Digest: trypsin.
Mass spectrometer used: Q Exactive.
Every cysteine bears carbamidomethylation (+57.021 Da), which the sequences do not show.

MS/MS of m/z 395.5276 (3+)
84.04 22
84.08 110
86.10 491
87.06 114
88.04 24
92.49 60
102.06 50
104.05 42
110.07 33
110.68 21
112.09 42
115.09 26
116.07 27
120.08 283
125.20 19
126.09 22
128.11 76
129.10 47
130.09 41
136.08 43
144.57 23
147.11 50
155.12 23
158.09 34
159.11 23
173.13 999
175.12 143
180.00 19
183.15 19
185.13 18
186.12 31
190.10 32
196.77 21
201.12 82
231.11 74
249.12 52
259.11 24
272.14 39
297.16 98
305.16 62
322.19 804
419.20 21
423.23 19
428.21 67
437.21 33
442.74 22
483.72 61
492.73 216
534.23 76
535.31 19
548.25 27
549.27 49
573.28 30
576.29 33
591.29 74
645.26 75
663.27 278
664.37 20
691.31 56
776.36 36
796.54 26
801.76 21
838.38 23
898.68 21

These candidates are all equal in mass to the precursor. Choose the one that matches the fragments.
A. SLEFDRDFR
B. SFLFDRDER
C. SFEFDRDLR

A: SLEFDRDFR. The b and y ions that match come to 8 for A, 2 for B and 2 for C.

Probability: 99%
Peaks accounted for: E-18 immonium 84.04; L/I immonium 86.10; D immonium 88.04; E immonium 102.06; R-17 immonium 112.09; F immonium 120.08; y1-17 158.09; a2 173.13; y1 175.12; b2 201.12; int DR 272.14; y4^2 297.16; y2-17 305.16; y2 322.19; y3-18 419.20; y6^2 428.21; y3 437.21; y7-18^2 483.72; y7^2 492.73; int FDRD 534.23; int EFDR 548.25; y8^2 549.27; y4-17 576.29; y5-17 691.31; y6-17 838.38